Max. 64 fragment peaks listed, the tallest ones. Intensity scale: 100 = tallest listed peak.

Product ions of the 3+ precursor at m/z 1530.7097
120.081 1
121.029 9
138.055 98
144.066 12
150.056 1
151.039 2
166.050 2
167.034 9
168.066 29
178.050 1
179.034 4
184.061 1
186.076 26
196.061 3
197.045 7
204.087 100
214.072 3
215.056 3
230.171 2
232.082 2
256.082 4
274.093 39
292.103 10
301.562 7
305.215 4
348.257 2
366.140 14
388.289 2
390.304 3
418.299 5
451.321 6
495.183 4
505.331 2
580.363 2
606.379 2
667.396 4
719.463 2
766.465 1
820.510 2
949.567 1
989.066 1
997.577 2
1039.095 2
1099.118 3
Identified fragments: {"451.321": "y1 +K[TMTpro]", "580.363": "y2 +E", "667.396": "y3 +S", "766.465": "y4 +V", "418.299": "b1 +[TMTpro]-I", "505.331": "b2 +S", "606.379": "b3 +T", "719.463": "b4 +L", "820.510": "b5 +T", "949.567": "b6-H2O", "390.304": "a1", "138.055": "ox HexNAc fragment", "144.066": "ox HexNAc fragment", "168.066": "ox HexNAc-2H2O", "186.076": "ox HexNAc-H2O", "204.087": "ox HexNAc", "274.093": "ox NeuAc-H2O", "292.103": "ox NeuAc", "366.140": "ox HexHexNAc", "997.577": "Y0++", "1099.118": "Y1++", "120.081": "immonium F", "305.215": "intact tag"}
Shortlist:
  [TMTpro]-ISTLTFFNVSEK[TMTpro] with an N-glycan of about 2596 Da, composition not settled | 0.90

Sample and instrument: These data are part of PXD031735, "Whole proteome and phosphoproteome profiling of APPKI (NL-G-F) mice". Taxon: Mus musculus. Sample conditions: material: brain. The digest was prepared with trypsin. Measured on Q Exactive HF (HCD).